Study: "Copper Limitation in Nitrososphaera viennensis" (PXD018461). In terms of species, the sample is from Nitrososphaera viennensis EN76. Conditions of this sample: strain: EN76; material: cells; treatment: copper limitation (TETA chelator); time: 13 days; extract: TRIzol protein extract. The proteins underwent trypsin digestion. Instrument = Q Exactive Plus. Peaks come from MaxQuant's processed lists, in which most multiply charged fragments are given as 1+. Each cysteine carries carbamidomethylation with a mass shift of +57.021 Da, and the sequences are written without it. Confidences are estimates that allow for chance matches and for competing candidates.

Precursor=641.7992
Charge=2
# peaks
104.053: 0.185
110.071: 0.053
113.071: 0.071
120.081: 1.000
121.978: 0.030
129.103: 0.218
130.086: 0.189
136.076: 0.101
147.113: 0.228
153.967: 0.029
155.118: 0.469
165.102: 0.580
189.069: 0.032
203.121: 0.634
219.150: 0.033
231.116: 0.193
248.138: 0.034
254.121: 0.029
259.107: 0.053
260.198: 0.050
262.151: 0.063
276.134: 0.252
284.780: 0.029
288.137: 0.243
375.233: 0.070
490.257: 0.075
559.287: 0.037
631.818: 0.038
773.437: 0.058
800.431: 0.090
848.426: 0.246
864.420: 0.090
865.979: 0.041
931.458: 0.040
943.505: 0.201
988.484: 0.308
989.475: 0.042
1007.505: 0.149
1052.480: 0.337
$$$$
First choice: VMGM[Oxidation]GGMLDLSR
Est. probability: 0.70
Alternative assignments: VMGMGGM[Oxidation]LDLSR (prob. 0.30)
From protein: Malate dehydrogenase (mdh, A0A060HG74)
Position in protein: 138-149
Fragment annotation under the best match:
* 104.053 = imm(M)
* 203.121 = a2
* 231.116 = b2
* 262.151 = y2
* 288.137 = b3
* 375.233 = y3
* 490.257 = y4
* 848.426 = y8
* 931.458 = y9-CH4SO
* 988.484 = y10-CH4SO
* 1052.480 = y10